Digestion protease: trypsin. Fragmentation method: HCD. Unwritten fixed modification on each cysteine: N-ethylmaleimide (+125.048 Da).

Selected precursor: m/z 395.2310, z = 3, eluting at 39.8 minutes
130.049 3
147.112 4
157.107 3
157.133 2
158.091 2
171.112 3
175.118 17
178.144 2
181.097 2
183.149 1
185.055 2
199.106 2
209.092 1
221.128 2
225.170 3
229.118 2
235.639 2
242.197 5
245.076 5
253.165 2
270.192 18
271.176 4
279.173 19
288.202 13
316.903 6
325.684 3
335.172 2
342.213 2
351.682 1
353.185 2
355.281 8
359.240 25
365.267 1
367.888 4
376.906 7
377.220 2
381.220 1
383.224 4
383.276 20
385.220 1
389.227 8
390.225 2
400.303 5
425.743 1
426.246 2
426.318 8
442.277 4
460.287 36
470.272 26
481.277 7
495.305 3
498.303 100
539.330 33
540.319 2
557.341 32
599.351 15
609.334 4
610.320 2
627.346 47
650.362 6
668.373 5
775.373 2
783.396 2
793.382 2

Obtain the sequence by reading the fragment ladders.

The precursor ion at m/z 395.2310 carries charge 3+, so its neutral mass is 1182.671 Da.

y ladder as read from the C-terminus, with water plus a proton (19.018) as the base:
y1 175.118: +156.100 = R
y2 288.202: +113.084 = L/I
y3 359.240: +71.038 = A
y4 460.287: +101.047 = T
y5 557.341: +97.054 = P
Subtract the last y ion from the whole peptide (MH+): 626.34 = a gap of unknown composition

b ions read from the N-terminal end; the starting point is a proton (1.007):
b2 270.192: +269.185 = tentatively L/I + R, order unknown
b3 383.276: +113.084 = L/I
b4 498.303: +115.027 = D
b5 627.346: +129.043 = E

Combined: [269.185 Da]LDEPTALR. These steps give only the mass of each gap. Any L could be I.

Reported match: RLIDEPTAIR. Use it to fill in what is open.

269.185: RL, 269.185 by calculation
Its calculated mass is 1182.672 Da, and the precursor gives 1182.671.

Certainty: firm, 99%
Fragment assignments:
  175.12 y1
  288.20 y2
  359.24 y3
  460.29 y4
  557.34 y5
  279.17 y5++
  270.19 b2
  383.28 b3
  498.30 b4
  627.35 b5
  157.11 y1-H2O
  158.09 y1-NH3
  271.18 y2-NH3
  342.21 y3-NH3
  442.28 y4-H2O
  539.33 y5-H2O
  540.32 y5-NH3
  668.37 y6-H2O
  783.40 y7-H2O
  253.17 b2-NH3
  365.27 b3-H2O
  481.28 b4-NH3
  609.33 b5-H2O
  610.32 b5-NH3
  242.20 a2
  355.28 a3
  599.35 a5
  389.23 p-H2O+++
  171.11 internal PT-CO
  181.10 internal PT-H2O
  199.11 internal PT
  229.12 internal ID
  245.08 internal DE